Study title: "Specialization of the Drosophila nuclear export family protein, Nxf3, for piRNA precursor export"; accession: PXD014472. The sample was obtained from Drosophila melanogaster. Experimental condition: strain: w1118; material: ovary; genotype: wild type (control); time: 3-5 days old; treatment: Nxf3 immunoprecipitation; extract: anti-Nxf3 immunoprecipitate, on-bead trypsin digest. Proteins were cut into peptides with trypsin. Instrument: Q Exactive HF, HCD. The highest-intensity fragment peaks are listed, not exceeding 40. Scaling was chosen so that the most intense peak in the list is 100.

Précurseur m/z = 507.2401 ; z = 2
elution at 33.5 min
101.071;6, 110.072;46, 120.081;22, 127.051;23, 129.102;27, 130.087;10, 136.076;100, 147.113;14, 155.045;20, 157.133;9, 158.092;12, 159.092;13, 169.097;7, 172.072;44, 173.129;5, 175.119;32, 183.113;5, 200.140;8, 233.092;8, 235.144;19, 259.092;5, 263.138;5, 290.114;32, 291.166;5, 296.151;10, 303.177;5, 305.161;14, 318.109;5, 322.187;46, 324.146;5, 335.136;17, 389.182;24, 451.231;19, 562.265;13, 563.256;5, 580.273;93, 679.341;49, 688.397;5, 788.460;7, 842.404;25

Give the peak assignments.
175.119 (y1) | 322.187 (y2) | 451.231 (y3) | 580.273 (y4) | 679.341 (y5) | 842.404 (y6) | 172.072 (b2) | 335.136 (b3) | 158.092 (y1-17) | 305.161 (y2-17) | 562.265 (y4-18) | 155.045 (b2-17) | 318.109 (b3-17) | 235.144 (internal YV-28) | 259.092 (internal EE) | 263.138 (internal YV) | 120.081 (immonium F) | 136.076 (immonium Y)

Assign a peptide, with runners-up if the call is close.
GNYVEEFR [0.99]

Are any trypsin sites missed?
No missed sites.